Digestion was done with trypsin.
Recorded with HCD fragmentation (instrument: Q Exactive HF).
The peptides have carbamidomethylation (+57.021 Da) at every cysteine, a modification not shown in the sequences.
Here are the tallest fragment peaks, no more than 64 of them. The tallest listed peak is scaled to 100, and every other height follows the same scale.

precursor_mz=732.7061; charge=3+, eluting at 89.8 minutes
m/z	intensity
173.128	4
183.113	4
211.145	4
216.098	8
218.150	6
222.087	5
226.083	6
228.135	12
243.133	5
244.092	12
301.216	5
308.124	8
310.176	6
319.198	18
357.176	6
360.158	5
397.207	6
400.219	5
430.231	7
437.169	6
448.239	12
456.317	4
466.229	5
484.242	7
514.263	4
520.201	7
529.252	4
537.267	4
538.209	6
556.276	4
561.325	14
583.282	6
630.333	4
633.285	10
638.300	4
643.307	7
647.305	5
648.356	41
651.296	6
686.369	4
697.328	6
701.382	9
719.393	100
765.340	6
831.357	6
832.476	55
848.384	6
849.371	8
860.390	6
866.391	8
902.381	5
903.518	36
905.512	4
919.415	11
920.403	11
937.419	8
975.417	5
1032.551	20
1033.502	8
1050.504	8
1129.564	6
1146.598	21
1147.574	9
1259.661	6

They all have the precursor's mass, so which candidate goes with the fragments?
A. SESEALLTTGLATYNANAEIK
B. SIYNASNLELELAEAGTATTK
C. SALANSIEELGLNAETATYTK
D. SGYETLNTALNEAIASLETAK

Option: D; peptide: SGYETLNTALNEAIASLETAK. Count of matched b and y ions: 0 for A, 0 for B, 1 for C and 18 for D.

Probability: 99%
Fragment assignments:
m/z 719.393: y7
m/z 832.476: y8
m/z 648.356: y6
m/z 903.518: y9
m/z 1146.598: y11
m/z 1032.551: y10
m/z 319.198: y3
m/z 561.325: y5
m/z 228.135: int LN
m/z 448.239: y4
m/z 244.092: int NE
m/z 920.403: b9-NH3
m/z 919.415: b9-H2O
m/z 633.285: b6-H2O
m/z 701.382: y7-H2O
m/z 1050.504: b10
m/z 937.419: b9
m/z 308.124: b3
m/z 216.098: int NT
m/z 849.371: b8-NH3
m/z 866.391: b8
m/z 430.231: y4-H2O
m/z 520.201: b5-H2O
m/z 218.150: y2
m/z 538.209: b5
m/z 226.083: int NE-H2O
m/z 848.384: b8-H2O
m/z 651.296: b6
m/z 357.176: int LNE
m/z 765.340: b7
m/z 437.169: b4
m/z 1129.564: y11-NH3
m/z 243.133: int LE
m/z 400.219: int LNTA
m/z 630.333: y18(3+)